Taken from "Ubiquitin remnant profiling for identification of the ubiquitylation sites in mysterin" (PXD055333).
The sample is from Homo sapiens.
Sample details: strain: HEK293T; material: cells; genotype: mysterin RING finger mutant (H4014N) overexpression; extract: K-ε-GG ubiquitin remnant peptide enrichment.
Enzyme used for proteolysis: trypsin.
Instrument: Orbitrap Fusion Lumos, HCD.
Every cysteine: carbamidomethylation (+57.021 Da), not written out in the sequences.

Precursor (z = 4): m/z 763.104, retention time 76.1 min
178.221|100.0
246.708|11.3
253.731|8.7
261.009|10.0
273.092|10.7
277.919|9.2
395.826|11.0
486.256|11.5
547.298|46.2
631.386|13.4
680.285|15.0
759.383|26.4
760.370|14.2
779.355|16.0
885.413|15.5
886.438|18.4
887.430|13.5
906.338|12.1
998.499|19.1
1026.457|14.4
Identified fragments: 547.298: y4; 759.383: y6; 1026.457: y15++; 885.413: b8; 998.499: b9
Best match: KLPDGMDQLPEK(+114.04)WYCSNNPDPQFR (about even)
Precursor neutral mass: 3048.387 Da